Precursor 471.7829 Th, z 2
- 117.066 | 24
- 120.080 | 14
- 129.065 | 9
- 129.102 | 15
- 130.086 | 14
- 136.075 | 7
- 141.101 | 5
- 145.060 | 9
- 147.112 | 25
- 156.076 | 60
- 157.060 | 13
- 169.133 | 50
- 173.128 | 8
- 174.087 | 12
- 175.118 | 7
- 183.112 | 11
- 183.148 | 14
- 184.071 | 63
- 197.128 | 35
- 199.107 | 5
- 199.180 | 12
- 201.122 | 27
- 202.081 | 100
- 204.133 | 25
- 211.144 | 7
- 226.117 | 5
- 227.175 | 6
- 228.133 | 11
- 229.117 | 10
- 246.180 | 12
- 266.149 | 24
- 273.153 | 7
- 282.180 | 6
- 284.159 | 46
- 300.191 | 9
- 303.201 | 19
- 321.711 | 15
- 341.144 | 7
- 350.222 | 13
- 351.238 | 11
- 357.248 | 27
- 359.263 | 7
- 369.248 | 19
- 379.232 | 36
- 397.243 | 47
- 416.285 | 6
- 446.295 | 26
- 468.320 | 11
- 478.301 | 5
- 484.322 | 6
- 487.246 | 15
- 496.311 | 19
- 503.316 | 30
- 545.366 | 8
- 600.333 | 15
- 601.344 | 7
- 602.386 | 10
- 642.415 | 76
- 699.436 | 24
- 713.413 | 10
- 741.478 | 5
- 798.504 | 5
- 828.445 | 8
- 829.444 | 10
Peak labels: 117.066: a1, 129.102: y1-H2O, 130.086: y1-NH3, 145.060: b1, 147.112: y1, 174.087: a2, 184.071: b2-H2O, 202.081: b2, 246.180: y2, 266.149: int PVS-H2O, 273.153: a3, 282.180: int VSL-H2O, 284.159: int PVS, 300.191: int VSL, 321.711: y6 2+, 359.263: y3, 397.243: int PVSL, 446.295: y4, 496.311: int PVSLV, 545.366: y5, 642.415: y6, 741.478: y7, 798.504: y8
Rank 1: (+57.02)-SGVPVSLVK (fairly confident, 85%)
Mods: carbamidomethylation on the N-terminus
Molecular formula: C42H75N11O13
Precursor error: -3.5 ppm
Matched intensity: 48%
Observed mass: 941.551 Da
Residues the ladder does not order: none

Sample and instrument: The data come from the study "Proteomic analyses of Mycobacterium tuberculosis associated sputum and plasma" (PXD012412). The study's record names Mycobacterium tuberculosis and Homo sapiens. Sample conditions: extract: FASP tryptic digest. Proteolytic enzyme: trypsin. Recorded with HCD fragmentation (instrument: Q Exactive).